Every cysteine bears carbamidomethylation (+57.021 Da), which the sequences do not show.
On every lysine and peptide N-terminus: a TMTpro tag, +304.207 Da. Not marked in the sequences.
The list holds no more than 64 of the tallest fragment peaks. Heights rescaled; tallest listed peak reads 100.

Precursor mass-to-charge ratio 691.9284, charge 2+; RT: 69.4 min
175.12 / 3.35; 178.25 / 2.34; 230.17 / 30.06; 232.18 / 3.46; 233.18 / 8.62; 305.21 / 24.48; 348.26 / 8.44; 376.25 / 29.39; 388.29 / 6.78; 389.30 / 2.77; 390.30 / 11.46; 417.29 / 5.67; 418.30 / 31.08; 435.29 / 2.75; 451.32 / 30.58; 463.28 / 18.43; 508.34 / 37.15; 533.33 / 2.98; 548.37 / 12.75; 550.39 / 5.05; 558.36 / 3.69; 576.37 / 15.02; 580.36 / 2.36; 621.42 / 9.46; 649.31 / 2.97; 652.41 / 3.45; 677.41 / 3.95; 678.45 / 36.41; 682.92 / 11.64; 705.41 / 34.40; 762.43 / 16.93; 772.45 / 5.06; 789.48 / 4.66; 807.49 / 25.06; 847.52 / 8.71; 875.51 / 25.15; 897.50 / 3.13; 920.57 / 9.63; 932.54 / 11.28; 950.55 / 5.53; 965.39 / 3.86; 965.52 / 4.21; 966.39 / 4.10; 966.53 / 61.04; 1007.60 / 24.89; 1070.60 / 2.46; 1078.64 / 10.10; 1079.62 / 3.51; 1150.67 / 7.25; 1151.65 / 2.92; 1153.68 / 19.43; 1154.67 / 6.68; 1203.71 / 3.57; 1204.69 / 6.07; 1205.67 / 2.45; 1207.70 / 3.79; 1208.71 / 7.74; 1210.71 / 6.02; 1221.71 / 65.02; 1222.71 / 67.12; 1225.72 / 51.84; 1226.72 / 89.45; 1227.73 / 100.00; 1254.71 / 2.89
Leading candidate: ASIEGLGK 99%
Modifications: only the fixed ones; Chemical formula: C49[13C]14H109N11[15N]4O18; Theoretical neutral mass: 1381.8426 Da; Precursor mass error: -0.3 ppm; Backbone bonds with an ion: 7 of 7; Source protein: Cilia- and flagella-associated protein 418 (CFAP418, Q96NL8); Species: Homo sapiens; Residues whose order the peaks leave open: none
Peak annotations: 451.32 -> y1 +K, 508.34 -> y2 +G, 621.42 -> y3 +L, 678.45 -> y4 +G, 807.49 -> y5 +E, 920.57 -> y6 +I, 1007.60 -> y7 +S, 376.25 -> b1 +A, 463.28 -> b2 +S, 576.37 -> b3 +I, 705.41 -> b4 +E, 762.43 -> b5 +G, 875.51 -> b6 +L, 932.54 -> b7 +G, 789.48 -> y5-H2O, 558.36 -> b3-H2O, 348.26 -> a1, 435.29 -> a2, 548.37 -> a3, 677.41 -> a4, 847.52 -> a6, 682.92 -> p-H2O 2+, 305.21 -> intact tag

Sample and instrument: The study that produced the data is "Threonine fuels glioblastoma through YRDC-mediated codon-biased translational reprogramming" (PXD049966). The specimen is from Homo sapiens. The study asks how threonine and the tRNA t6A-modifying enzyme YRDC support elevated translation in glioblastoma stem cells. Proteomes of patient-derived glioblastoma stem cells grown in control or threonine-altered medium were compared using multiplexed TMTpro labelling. The sample: strain: GSC456; material: glioblastoma stem cells; health: glioblastoma; fraction: 04. The digestion used trypsin. Note that the data were acquired on Orbitrap Fusion Lumos with HCD fragmentation.